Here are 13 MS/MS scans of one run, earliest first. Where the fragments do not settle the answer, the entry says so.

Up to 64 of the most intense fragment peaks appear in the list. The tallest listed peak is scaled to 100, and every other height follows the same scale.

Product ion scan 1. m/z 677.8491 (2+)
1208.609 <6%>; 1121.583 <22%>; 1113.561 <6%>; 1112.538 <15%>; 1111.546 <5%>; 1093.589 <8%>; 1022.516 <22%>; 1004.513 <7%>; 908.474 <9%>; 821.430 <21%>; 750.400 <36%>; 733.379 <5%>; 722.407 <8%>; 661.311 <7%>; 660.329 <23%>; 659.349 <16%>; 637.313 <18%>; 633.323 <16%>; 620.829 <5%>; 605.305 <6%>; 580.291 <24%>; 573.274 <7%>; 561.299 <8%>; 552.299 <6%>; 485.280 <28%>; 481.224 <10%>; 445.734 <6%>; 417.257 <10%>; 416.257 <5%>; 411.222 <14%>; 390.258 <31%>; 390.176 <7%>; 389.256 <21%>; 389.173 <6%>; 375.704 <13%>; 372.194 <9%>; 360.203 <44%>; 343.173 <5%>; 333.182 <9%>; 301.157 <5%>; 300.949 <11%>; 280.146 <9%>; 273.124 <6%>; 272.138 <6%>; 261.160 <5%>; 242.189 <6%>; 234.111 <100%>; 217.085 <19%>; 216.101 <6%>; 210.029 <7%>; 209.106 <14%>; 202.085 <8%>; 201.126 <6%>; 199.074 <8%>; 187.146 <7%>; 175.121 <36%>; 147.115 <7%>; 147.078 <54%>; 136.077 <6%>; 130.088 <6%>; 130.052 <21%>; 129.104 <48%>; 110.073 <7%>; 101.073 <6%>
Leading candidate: AHASNVGIASNVSQ
Certainty: 99%
Modifications: none
Backbone bonds with an ion: 11 of 13
Ion assignments:
ion	m/z
immonium Q	101.073
immonium H	110.073
y1-NH3	130.052
y1	147.078
int(SN)	202.085
b2	209.106
y2-H2O	216.101
y2-NH3	217.085
y2	234.111
int(ASN)	273.124
b3	280.146
int(SNV)	301.157
y3	333.182
int(ASNV)	372.194
b8++	375.704
b9++	411.222
b10-H2O++	445.734
b5	481.224
a6	552.299
b12++	561.299
b6	580.291
y6	605.305
y13-H2O++	633.323
b7	637.313
a8	722.407
b8-NH3	733.379
b8	750.400
b9	821.430
b10	908.474
b11-H2O	1004.513
b11	1022.516
a12	1093.589
b12	1121.583
b13	1208.609

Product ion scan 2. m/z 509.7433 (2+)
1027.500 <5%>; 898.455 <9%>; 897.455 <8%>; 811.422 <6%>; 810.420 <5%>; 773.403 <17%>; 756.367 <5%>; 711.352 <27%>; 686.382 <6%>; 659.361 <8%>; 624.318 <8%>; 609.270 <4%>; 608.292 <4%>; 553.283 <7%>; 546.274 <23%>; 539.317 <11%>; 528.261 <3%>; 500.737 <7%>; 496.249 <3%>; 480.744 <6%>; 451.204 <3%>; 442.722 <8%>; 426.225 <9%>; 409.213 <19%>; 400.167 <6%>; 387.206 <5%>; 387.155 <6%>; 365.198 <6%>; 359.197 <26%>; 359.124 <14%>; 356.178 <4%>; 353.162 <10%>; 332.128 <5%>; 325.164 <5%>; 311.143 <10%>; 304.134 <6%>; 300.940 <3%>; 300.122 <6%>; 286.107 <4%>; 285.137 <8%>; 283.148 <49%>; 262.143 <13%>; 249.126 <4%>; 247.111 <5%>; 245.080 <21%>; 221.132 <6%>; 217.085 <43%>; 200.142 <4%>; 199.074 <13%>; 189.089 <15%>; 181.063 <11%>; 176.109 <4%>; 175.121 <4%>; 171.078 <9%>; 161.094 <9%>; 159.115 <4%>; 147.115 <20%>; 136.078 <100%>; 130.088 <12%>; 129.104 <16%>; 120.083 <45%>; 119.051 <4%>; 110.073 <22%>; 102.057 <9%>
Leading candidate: DENIHFDK at M+1
Certainty: 99%
Modifications: none
Backbone bonds with an ion: 6 of 7
Ion assignments:
ion	m/z
immonium E	102.057
immonium H	110.073
immonium F	120.083
y1-H2O	129.104
y1-NH3	130.088
y1	147.115
a2	217.085
b2	245.080
y2	262.143
b3	359.124
int(NIH)	365.198
y6++	387.206
int(HFD)	400.167
y3	409.213
y7-H2O++	442.722
y4-H2O	528.261
y4	546.274
b5	609.270
y5	659.361
y6	773.403

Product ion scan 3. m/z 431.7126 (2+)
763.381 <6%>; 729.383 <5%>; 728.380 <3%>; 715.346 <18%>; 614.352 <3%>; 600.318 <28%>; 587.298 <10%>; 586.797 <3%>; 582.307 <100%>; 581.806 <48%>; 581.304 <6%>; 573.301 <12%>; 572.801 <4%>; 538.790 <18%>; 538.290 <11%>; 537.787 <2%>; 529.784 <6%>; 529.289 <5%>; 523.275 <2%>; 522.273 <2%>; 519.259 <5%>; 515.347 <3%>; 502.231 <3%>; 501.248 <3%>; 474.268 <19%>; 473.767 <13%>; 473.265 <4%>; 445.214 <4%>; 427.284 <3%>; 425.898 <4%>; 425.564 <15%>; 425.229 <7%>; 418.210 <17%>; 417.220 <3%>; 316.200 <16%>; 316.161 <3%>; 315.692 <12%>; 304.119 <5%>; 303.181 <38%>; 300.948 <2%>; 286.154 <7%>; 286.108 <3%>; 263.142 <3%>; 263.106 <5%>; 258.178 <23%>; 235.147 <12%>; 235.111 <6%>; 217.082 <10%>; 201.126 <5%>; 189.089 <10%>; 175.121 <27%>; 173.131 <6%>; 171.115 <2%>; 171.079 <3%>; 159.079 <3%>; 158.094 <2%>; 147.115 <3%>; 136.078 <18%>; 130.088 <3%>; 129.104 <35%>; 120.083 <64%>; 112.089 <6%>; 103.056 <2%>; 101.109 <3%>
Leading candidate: none found

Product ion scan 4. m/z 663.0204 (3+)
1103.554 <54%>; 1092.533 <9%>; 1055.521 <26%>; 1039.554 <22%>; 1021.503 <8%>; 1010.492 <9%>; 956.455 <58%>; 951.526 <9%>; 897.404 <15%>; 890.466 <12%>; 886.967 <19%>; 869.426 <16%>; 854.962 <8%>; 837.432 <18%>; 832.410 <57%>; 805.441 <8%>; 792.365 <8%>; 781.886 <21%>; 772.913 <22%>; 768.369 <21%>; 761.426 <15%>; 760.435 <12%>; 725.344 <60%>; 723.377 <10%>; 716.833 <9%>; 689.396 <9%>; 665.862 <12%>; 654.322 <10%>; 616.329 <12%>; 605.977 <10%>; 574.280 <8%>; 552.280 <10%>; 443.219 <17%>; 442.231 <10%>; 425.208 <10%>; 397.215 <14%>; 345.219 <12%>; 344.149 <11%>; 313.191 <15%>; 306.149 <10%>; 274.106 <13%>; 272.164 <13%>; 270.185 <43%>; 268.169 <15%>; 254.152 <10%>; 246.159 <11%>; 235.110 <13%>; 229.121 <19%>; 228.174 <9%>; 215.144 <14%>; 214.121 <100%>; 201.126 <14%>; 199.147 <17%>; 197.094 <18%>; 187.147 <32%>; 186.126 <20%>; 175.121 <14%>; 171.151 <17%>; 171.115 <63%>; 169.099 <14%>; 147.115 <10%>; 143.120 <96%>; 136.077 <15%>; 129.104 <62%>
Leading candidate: VNVEVDVKPTLGM(+15.99)ENPTK at M+1
Certainty: 99%
Modifications: oxidation on M13
Backbone bonds with an ion: 10 of 17
Ion assignments:
ion	m/z
y1-H2O	129.104
y1	147.115
a2	186.126
b2-NH3	197.094
b2	214.121
int(TLG-H2O)	254.152
int(TLG)	272.164
b3	313.191
int(EVD)	344.149
y3	345.219
b4-NH3	425.208
b4	442.231
int(VEVD)	443.219
y10++	552.280
y11++	616.329
y12++	665.862
y13++	723.377
y14++	772.913
y7	792.365
y15-CH4SO++	805.441
y15++	837.432
y16++	886.967
y10-CH4SO	1039.554
y10	1103.554

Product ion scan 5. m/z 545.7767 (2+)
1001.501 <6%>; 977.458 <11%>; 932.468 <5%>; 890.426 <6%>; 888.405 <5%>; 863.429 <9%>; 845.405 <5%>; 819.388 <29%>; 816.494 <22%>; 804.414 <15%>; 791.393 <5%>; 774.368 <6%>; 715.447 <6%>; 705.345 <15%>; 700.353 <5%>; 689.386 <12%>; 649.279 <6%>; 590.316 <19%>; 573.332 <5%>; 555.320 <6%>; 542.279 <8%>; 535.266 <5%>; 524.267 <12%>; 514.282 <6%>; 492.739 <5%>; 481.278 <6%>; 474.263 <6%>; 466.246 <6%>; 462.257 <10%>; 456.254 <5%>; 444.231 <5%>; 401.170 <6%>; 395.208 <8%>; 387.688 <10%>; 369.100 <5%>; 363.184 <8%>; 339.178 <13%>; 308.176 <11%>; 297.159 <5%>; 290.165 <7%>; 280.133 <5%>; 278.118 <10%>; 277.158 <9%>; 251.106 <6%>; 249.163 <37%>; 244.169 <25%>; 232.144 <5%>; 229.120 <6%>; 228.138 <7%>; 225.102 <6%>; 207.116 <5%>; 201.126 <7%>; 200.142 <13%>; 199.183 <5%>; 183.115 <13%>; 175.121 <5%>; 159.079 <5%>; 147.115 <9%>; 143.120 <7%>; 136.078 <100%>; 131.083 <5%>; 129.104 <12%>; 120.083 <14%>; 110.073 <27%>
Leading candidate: GDLDVQVMGR at M+1
Certainty: 90%
Modifications: none
Backbone bonds with an ion: 7 of 9
Ion assignments:
ion	m/z
y1	175.121
y2	232.144
y3	363.184
b4	401.170
y4	462.257
y5	590.316
y6	689.386
y7	804.414

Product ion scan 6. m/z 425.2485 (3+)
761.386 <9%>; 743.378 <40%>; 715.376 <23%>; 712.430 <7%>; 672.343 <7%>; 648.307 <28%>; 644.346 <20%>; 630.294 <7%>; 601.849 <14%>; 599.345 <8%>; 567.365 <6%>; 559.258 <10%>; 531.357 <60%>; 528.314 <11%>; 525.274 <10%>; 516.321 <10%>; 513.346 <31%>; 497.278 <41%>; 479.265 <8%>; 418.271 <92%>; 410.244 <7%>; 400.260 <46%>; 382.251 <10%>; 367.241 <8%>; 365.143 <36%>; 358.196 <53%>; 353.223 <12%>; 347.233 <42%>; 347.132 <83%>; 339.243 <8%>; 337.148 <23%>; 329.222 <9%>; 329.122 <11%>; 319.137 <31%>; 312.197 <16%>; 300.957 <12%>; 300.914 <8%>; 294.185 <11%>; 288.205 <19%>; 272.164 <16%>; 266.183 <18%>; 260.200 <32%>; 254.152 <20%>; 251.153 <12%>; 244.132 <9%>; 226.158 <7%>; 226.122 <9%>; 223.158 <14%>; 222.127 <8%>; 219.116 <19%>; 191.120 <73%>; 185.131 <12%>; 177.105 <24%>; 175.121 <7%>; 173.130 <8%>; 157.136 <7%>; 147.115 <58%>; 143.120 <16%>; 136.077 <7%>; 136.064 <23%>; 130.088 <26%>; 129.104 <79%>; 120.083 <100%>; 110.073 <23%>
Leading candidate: AFD(-18.01)KDAIIASLK
Certainty: 40%
Lower-ranked matches: AFDKD(-18.01)AIIASLK, 40%
The peaks do not settle the modification site.
Ion assignments (best match):
ion	m/z
immonium F	120.083
y1-H2O	129.104
y1-NH3	130.088
y1	147.115
int(AI-CO)	157.136
int(AI)	185.131
a2	191.120
b2	219.116
int(D(-18.01)K)	226.122
int(KD)	244.132
int(IAS-H2O)	254.152
y2	260.200
y5++	266.183
int(IAS)	272.164
y3-H2O	329.222
y3	347.233
y4-H2O	400.260
y4	418.271
y5-H2O	513.346
y10++	528.314
y5	531.357
b5	559.258
y11++	601.849
b6	630.294
b7	743.378

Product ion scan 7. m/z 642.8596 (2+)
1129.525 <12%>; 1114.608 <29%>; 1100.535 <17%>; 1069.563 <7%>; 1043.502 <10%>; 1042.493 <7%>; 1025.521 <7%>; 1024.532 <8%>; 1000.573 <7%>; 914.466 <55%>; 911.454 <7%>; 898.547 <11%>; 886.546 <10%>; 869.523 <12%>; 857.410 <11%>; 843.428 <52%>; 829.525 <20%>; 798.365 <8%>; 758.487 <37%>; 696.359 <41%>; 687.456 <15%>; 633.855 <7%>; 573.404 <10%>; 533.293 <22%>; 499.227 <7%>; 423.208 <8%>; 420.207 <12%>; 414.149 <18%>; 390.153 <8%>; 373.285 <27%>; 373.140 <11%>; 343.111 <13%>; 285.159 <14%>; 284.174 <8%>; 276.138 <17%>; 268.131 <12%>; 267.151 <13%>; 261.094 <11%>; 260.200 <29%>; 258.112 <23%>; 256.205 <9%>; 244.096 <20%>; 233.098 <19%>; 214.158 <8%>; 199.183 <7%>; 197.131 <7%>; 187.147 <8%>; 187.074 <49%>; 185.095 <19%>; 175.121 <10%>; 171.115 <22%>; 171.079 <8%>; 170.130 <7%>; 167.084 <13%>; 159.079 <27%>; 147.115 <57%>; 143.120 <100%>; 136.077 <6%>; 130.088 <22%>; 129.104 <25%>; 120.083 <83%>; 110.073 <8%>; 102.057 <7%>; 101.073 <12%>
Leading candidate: unassigned

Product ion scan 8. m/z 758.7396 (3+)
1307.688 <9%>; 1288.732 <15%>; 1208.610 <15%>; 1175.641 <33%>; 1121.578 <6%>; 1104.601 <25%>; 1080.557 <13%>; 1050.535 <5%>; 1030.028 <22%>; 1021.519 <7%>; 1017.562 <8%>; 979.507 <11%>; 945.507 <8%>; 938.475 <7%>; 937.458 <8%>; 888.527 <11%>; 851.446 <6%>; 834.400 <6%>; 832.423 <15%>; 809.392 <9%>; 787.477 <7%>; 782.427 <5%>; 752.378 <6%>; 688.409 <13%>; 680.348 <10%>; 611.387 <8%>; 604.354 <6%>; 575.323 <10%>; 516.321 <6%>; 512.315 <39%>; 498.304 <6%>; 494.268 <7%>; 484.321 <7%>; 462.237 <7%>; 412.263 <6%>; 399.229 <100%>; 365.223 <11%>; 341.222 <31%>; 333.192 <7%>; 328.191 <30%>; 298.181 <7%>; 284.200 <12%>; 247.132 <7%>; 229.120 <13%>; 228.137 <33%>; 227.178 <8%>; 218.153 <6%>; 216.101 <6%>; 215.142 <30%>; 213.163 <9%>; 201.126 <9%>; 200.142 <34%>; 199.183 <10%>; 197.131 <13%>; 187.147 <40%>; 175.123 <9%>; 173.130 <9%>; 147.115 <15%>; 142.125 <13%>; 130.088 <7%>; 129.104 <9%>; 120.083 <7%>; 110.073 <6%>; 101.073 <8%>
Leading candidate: ITTSGQQHLVSALQEWEFAK at M+1
Certainty: 99%
Modifications: none
Backbone bonds with an ion: 14 of 19
Ion assignments:
ion	m/z
immonium Q	101.073
immonium H	110.073
immonium F	120.083
y1-H2O	129.104
y1-NH3	130.088
y1	147.115
a2	187.147
b2-H2O	197.131
y2-H2O	200.142
y2-NH3	201.126
b2	215.142
y2	218.153
b3-H2O	298.181
y3	365.223
y4	494.268
y5	680.348
y6	809.392
y7	937.458
y17++	979.507
y18-NH3++	1021.519
y18++	1030.028
y8	1050.535
y19++	1080.557
y9	1121.578
y10	1208.610
y11	1307.688

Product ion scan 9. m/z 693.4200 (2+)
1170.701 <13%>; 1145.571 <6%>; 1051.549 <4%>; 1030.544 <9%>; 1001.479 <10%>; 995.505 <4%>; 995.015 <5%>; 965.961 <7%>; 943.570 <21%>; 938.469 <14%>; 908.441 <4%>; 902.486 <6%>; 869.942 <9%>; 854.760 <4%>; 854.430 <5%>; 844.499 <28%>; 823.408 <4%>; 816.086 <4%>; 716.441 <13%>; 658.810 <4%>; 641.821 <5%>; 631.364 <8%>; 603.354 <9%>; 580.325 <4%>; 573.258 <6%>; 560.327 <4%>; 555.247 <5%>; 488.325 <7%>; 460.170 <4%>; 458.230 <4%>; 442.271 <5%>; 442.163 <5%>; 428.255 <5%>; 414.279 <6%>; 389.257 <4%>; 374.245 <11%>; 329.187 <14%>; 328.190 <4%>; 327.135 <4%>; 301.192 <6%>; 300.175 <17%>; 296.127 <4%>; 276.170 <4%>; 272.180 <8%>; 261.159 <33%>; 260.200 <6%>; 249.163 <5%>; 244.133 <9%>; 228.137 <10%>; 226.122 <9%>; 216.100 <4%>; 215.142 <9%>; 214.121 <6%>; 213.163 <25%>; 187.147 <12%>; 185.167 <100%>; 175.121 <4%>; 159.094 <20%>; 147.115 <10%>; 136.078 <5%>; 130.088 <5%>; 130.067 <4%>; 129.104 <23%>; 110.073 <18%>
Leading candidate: LTGGLVQLDVITR at M+1
Certainty: 99%
Modifications: none
Backbone bonds with an ion: 10 of 12
Ion assignments:
ion	m/z
y1	175.121
a2	187.147
b2	215.142
int(TGG)	216.100
int(GGL)	228.137
y2	276.170
a4	301.192
int(LDV)	328.190
b4	329.187
y3	389.257
a5	414.279
b5	442.271
y4	488.325
y5	603.354
y6	716.441
y7	844.499
y8	943.570
y11	1170.701

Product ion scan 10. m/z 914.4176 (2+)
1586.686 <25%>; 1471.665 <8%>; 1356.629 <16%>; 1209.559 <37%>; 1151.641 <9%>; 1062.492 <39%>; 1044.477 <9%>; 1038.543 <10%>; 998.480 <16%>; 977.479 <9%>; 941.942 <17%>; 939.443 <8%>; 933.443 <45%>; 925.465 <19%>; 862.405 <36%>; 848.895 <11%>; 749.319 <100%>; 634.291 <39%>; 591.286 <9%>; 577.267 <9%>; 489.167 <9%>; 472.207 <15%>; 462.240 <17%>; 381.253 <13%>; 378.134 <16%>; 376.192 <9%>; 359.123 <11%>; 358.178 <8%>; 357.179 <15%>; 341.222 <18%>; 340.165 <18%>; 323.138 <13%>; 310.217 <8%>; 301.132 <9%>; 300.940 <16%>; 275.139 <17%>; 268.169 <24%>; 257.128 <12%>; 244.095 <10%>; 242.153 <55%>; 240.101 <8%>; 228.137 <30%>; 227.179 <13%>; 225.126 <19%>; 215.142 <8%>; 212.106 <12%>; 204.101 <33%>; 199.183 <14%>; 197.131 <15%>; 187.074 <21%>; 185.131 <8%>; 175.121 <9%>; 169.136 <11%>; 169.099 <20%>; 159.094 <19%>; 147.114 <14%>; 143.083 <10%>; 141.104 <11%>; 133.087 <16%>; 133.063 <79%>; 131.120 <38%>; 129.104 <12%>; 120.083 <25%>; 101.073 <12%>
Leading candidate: LQDDFFEAIN(+0.98)GDWEK
Certainty: 99%
Modifications: deamidation on N10
Backbone bonds with an ion: 12 of 14
Ion assignments:
ion	m/z
immonium Q	101.073
immonium F	120.083
y1-H2O	129.104
y1	147.114
immonium W	159.094
int(AI)	185.131
b2-NH3	225.126
b2	242.153
int(QD)	244.095
b3	357.179
int(QDD)	359.123
int(DDF)	378.134
y3	462.240
b4	472.207
y4	577.267
y5	634.291
y6	749.319
y7	862.405
y8	933.443
y9-H2O	1044.477
y9	1062.492
y10	1209.559
y11	1356.629
y12	1471.665
y13	1586.686

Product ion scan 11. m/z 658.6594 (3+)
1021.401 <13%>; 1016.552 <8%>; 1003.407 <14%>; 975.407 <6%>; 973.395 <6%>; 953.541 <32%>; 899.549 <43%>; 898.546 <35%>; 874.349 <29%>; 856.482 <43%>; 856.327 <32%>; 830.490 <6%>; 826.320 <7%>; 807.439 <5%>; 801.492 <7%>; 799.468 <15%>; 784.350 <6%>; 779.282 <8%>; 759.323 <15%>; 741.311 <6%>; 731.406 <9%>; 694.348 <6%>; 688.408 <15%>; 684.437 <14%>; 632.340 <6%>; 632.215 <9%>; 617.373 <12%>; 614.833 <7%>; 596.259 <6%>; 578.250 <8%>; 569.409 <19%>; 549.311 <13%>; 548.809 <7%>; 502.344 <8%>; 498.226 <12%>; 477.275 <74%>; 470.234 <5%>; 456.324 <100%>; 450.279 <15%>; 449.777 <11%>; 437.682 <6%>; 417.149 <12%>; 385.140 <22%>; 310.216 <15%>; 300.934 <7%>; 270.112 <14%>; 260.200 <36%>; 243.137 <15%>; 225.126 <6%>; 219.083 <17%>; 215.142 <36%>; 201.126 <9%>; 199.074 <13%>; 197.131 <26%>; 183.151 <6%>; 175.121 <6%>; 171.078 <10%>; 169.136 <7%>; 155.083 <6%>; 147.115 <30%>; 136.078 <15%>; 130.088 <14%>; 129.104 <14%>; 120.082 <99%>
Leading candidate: ELLSEYDFPGDDIPVLK with an aluminium ion in place of three protons (+23.958 Da); the site is not settled
Certainty: 90%
Ion assignments:
ion	m/z
immonium F	120.082
y1-H2O	129.104
y1-NH3	130.088
immonium Y	136.078
y1	147.115
int(PG)	155.083
int(PV-CO)	169.136
int(PV)	197.131
int(LS)	201.126
a2	215.142
b2-H2O	225.126
b2	243.137
y2	260.200
int(PGD)	270.112
int(IPV)	310.216
int(PGDD)	385.140
y4	456.324
y9++	477.275
int(PGDDI)	498.226
y5	569.409
b5-H2O	578.250
b5	596.259
y6	684.437
b6-H2O	741.311
b6	759.323
y7	799.468
y8	856.482
b7	874.349
y9	953.541
b8-H2O	1003.407

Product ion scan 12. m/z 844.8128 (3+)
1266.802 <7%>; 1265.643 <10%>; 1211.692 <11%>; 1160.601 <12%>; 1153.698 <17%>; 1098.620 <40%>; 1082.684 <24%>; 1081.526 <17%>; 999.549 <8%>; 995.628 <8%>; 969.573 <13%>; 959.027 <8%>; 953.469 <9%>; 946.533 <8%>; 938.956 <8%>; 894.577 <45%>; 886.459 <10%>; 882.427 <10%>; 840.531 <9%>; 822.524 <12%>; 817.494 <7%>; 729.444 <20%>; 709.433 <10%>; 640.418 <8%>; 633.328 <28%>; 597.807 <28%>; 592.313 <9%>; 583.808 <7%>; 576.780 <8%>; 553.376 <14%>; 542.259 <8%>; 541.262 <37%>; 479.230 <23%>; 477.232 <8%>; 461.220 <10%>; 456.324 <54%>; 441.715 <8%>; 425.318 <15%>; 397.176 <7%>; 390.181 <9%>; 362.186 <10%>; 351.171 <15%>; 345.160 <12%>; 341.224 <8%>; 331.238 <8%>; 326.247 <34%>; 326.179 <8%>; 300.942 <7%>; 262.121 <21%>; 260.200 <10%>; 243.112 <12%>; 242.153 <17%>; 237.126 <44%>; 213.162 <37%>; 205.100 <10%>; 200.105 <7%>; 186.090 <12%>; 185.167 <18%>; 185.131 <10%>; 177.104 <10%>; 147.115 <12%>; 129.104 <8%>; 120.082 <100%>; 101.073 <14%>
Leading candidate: LM(+15.99)HAVNEAAQIALASTPDLLPVLK at M+1
Certainty: 85%
Modifications: oxidation on M2
Backbone bonds with an ion: 11 of 23
Ion assignments:
ion	m/z
immonium Q	101.073
y1-H2O	129.104
y1	147.115
y2	260.200
b8++	441.715
y4	456.324
b9++	477.232
b10++	541.262
b11++	597.807
b12++	633.328
b8	882.427
y8	894.577
b9	953.469
y9	995.628
b10	1081.526
y11	1153.698
b12	1265.643
y12	1266.802

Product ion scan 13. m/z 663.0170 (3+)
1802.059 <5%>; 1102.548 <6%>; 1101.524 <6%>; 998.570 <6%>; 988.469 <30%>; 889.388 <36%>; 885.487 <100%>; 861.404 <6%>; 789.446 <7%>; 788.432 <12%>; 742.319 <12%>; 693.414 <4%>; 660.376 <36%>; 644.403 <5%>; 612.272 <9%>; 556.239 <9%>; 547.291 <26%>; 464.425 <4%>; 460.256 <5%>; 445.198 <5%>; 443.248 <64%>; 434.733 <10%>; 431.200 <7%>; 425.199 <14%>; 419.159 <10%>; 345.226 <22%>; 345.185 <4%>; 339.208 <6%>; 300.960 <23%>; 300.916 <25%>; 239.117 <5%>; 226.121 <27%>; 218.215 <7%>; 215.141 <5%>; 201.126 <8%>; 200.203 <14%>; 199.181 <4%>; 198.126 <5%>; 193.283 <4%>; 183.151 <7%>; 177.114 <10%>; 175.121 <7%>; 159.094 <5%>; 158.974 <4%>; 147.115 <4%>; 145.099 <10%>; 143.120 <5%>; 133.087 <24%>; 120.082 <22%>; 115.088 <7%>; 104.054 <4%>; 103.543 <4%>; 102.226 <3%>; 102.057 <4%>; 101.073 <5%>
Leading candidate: THWMWFVLPQLSDLGR at M+1
Certainty: 99%
Modifications: none
Backbone bonds with an ion: 13 of 15
Ion assignments:
ion	m/z
immonium Q	101.073
immonium M	104.054
immonium F	120.082
immonium W	159.094
y1	175.121
int(PQ-CO)	198.126
int(LS)	201.126
int(PQ)	226.121
b2	239.117
int(LPQ)	339.208
y3	345.226
b3	425.199
y8-NH3++	434.733
y8++	443.248
b6++	445.198
y4	460.256
y5	547.291
b4	556.239
y6	660.376
b5	742.319
y7	788.432
y8	885.487
b6	889.388
b7	988.469
y9	998.570

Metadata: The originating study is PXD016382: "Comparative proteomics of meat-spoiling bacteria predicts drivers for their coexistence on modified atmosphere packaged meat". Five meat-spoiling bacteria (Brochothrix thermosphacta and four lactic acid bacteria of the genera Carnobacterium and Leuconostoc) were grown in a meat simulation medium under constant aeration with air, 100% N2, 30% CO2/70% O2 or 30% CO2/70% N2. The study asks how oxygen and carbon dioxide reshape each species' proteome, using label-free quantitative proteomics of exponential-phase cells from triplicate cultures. Recorded for this sample: material: bacterial cells; medium: meat simulation medium; time: exponential growth phase. Digest: trypsin. Acquisition details: instrument Q Exactive HF-X, fragmentation HCD.